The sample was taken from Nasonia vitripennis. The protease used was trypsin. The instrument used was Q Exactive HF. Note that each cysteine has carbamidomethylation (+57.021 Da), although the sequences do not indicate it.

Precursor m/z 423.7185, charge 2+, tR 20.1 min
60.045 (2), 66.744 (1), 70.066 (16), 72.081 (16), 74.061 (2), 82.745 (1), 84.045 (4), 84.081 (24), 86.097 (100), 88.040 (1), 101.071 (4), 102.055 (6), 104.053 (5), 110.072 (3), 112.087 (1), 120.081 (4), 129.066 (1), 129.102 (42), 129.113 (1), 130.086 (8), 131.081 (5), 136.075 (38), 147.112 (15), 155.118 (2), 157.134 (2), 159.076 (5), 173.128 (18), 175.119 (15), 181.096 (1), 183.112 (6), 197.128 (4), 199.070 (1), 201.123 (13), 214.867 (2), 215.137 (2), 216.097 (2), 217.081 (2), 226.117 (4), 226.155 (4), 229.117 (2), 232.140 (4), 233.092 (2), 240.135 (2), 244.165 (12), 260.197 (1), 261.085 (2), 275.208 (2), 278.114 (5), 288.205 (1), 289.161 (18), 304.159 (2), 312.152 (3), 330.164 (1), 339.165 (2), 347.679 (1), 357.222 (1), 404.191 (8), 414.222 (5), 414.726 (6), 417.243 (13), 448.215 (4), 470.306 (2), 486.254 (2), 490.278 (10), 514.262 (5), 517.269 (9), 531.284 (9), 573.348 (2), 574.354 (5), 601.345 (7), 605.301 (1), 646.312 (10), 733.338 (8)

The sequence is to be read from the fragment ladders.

Taking the precursor at m/z 423.7185 with its charge of 2+, we get a neutral mass of 845.422 Da.

Starting from water plus a proton (19.018), the y series reads from the C-terminus:
y1 175.119: +156.101 = R
y2 289.161: +114.042 = N
y3 404.191: +115.030 = D
y4 517.269: +113.078 = L/I
y5 646.312: +129.043 = E
y6 733.338: +87.026 = S
From the last y ion to the whole peptide (MH+): 113.09 = L/I

We read the b series from the N-terminus, starting from a proton (1.007):
b2 201.123: +200.116 = a gap that may be L/I + S, or T + V (this step gives no order)
b3 330.164: +129.041 = E

The matched peptide reads LSELDNR and has a calculated mass of 845.424 Da. The masses do not tell L from I, so that choice is not read from the ladders.

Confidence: 99%
Annotation: 60.045 is imm. S; 84.045 is imm. E-18; 86.097 is imm. L/I; 88.040 is imm. D; 102.055 is imm. E; 112.087 is imm. R-17; 129.113 is imm. R; 173.128 is a2; 175.119 is y1; 183.112 is b2-18; 201.123 is b2; 289.161 is y2; 312.152 is b3-18; 330.164 is b3; 404.191 is y3; 517.269 is y4; 646.312 is y5; 733.338 is y6